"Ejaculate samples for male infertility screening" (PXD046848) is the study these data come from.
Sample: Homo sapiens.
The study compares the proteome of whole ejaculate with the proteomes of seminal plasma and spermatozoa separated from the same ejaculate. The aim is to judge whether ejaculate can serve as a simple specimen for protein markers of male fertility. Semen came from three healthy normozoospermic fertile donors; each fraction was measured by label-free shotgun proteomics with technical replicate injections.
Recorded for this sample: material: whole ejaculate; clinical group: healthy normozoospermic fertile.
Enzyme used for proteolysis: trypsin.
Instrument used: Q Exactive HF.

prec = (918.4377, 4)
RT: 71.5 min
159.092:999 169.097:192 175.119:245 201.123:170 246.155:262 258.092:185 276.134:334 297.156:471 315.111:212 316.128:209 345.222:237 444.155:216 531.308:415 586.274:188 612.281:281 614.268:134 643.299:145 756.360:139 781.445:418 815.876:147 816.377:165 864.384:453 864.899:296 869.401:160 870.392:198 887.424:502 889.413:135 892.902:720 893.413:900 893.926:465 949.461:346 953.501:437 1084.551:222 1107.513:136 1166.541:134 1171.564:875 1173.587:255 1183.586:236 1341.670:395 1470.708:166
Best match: IAGTNAEVMPAQWEFQIGPC[Carbamidomethyl]EGISMGDHLWVAR
Confidence: probable
Molecular formula: C162H244N44O48S3
Share of listed intensity explained: 73%
Backbone bonds with an ion: 15 of 32
Protein: Glutamine synthetase (GLUL, P15104)
Protein positions: 190-222
Measured neutral mass: 3669.722 Da
Stretches of unproven order: I1-M9, P10-Q12, W13-Q16, G18-P19, G22-I23, G26-D27, H28-L29
Ions assigned: 175.119 y1, 246.155 y2, 345.222 y3, 531.308 y4, 781.445 y6, 953.501 y8, 1084.551 y9, 1171.564 y10, 1341.670 y12, 1470.708 y13, 815.876 y14^2, 892.902 y16^2, 949.461 y17^2, 887.424 b9, 1183.586 b12, 870.392 b9-NH3, 1166.541 b12-NH3, 169.097 PA internal, 201.123 IS internal, 258.092 PC[Carbamidomethyl] internal, 276.134 FQ internal, 297.156 PAQ internal, 315.111 GPC[Carbamidomethyl] internal, 316.128 WE internal, 444.155 GPC[Carbamidomethyl]E internal, 612.281 PAQWE internal, 159.092 imm. W, 816.377 y14^2 13C